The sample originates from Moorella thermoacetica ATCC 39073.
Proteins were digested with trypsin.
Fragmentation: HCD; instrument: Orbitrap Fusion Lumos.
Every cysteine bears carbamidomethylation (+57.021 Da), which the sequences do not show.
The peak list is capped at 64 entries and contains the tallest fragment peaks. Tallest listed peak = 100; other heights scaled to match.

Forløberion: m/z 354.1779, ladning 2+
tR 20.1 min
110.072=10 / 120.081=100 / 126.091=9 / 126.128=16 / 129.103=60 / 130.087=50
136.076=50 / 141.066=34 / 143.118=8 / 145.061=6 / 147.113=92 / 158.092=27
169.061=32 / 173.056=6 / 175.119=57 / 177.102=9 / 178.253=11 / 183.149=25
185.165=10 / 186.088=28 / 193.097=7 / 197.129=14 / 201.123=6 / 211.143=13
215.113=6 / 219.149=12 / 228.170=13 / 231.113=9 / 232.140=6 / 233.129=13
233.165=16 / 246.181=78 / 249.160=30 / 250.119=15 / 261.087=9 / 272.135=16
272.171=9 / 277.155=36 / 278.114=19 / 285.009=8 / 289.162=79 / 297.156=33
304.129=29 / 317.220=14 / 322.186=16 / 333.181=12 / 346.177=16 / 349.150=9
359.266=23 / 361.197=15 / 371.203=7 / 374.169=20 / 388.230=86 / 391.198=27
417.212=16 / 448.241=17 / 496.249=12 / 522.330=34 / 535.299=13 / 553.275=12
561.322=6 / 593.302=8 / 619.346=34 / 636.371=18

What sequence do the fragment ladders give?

With a charge of 2+, the precursor at m/z 354.1779 amounts to 706.341 Da as a neutral molecule.

y fragments, read from the C-terminus, starting with one water and one proton (19.018):
y1 175.119: +156.101 = R
y2 232.140: +57.021 = G
y3 289.162: +57.022 = G
y4 388.230: +99.068 = V
y5 535.299: +147.069 = F
Mass difference, last y ion to MH+: 172.05 = a gap that may be D + G (this step gives no order)

These singly charged ions give only part of the sequence: {172.05}FVGGR.

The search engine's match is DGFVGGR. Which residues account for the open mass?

DG accounts for the 172.05 gap (calc. 172.048).
Total: 706.340 Da calculated, 706.341 Da from the precursor.

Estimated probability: 99%
Matched peaks:
m/z 120.081: imm. F
m/z 145.061: a2
m/z 158.092: y1-17
m/z 173.056: b2
m/z 175.119: y1
m/z 215.113: y2-17
m/z 232.140: y2
m/z 272.135: y3-17
m/z 289.162: y3
m/z 371.203: y4-17
m/z 388.230: y4
m/z 535.299: y5